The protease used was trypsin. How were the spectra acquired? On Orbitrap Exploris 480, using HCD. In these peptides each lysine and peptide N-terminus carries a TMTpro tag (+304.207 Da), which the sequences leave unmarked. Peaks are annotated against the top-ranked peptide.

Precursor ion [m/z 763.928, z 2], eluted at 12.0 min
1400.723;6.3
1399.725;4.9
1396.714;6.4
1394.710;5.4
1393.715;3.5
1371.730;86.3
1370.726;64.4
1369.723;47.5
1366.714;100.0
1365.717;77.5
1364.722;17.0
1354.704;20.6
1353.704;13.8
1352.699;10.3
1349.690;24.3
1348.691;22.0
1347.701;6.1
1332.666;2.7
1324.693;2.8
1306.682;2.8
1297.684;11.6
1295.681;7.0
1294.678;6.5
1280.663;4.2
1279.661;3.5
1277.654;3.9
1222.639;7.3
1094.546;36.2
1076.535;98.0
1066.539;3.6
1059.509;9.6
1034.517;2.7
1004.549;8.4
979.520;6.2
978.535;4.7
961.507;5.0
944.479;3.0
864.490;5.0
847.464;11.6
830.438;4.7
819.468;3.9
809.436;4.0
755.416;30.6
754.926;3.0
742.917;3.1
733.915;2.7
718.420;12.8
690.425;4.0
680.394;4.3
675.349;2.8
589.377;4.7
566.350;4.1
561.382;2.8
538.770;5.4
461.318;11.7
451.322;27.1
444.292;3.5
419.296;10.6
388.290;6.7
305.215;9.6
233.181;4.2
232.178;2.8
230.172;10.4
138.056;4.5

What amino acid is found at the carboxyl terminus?
Lysine, written K.

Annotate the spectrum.
tag ion: 305.215
y1+: 451.322
b1+: 461.318
b6++: 538.770
a2+: 561.382
y2+: 566.350
b2+: 589.377
y3+: 680.394
a3+: 690.425
b3+: 718.420
prec-H2O++: 754.926
prec-NH3++: 755.416
y4+: 809.436
a4+: 819.468
b4-NH3+: 830.438
b4+: 847.464
b5-NH3+: 944.479
b5+: 961.507
b6-NH3+: 1059.509
y6+: 1066.539
b6+: 1076.535

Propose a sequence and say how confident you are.
RQEENDK, very strong

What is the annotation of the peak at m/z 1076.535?
The ion b6+ gives the peak at m/z 1076.535; it corresponds to the first 6 residues (RQEEND), charge 1+.

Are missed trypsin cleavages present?
Yes: after R1 (1 in all).